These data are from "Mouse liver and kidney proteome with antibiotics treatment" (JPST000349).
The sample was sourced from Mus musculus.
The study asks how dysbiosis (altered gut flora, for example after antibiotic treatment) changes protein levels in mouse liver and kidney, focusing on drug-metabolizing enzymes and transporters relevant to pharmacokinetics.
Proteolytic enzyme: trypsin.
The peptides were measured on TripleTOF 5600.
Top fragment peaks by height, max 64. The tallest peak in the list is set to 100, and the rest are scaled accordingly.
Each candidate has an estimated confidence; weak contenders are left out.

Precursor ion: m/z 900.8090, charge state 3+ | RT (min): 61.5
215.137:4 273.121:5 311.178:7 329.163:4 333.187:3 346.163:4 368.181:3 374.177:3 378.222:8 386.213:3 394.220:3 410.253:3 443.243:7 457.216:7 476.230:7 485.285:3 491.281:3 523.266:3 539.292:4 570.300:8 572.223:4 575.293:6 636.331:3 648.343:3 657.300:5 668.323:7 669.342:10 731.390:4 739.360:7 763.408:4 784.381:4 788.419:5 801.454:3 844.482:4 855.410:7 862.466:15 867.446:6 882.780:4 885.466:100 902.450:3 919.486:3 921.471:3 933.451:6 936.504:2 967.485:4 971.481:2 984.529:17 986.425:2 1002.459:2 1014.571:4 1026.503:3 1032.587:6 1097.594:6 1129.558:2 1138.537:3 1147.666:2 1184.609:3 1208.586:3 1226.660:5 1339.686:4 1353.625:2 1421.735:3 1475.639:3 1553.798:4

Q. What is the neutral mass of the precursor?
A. That works out to 2699.405 Da: (m/z − 1.00728) × 3.

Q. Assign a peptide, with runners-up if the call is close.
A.
#1 TIYISGQVGLDPSSGQLVPGGVVEEAK | 99%

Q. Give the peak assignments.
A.
b2: 215.137
y9²⁺: 443.243
y4: 476.230
b4: 491.281
y5: 575.293
y7: 731.390
b7: 763.408
y8: 788.419
b8: 862.466
y9-H2O: 867.446
y9: 885.466
b9-NH3: 902.450
b9: 919.486
y10: 984.529
b10-H2O: 1014.571
b10: 1032.587
b12-H2O: 1226.660
y16: 1553.798

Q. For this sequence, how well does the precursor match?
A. Calc. m/z 900.8079, error +1.3 ppm.

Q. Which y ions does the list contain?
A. y4, y5, y7, y8, y9, y10 and y16.

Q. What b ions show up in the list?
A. b2, b4, b7, b8, b9 and b10.